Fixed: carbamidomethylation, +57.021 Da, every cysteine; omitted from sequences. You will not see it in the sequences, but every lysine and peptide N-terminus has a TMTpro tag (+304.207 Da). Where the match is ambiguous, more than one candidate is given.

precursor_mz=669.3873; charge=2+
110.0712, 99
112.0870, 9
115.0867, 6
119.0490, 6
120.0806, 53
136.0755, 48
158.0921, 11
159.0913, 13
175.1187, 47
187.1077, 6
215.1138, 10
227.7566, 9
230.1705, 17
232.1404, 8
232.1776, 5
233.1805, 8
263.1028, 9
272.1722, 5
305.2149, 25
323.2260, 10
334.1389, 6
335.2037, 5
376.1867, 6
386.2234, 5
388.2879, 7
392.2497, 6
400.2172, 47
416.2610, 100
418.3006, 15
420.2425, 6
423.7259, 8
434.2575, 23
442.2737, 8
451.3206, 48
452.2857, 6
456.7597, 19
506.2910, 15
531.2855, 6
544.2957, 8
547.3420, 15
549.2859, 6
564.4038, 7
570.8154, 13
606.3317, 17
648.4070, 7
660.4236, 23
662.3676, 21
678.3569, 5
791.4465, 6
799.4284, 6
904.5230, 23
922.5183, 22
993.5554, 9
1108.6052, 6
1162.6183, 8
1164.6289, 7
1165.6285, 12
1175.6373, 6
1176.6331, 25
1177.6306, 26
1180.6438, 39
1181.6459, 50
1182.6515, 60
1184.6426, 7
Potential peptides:
1. ELLFDAIGR (confidence 90%)
Modifications: only the fixed ones | Elemental formula: C55[13C]7H101N13[15N]2O17 | Matched intensity: 35% | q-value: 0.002 | Protein: DEP domain-containing protein 7 (DEPDC7, Q96QD5) | Taxon: Homo sapiens
Peak assignments: 175.1187 (y1 +R), 232.1404 (y2 +G), 416.2610 (y4 +AI), 531.2855 (y5 +D), 678.3569 (y6 +F), 791.4465 (y7 +L), 904.5230 (y8 +L), 434.2575 (b1 +E), 547.3420 (b2 +L), 660.4236 (b3 +L), 922.5183 (b5 +FD), 993.5554 (b6 +A), 158.0921 (y1-NH3), 215.1138 (y2-NH3), 334.1389 (int FDA), 376.1867 (int LFD), 112.0870 (R-NH3 immonium), 120.0806 (F immonium), 305.2149 (tag ion)

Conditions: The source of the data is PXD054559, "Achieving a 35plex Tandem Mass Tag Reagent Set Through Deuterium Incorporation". The sample was obtained from Homo sapiens. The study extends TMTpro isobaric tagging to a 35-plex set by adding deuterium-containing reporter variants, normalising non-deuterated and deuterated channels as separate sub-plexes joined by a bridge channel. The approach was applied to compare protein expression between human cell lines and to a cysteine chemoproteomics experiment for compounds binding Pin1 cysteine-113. The sample: material: cells. Protein digestion was performed with trypsin. The technique used to fragment the peptides was HCD.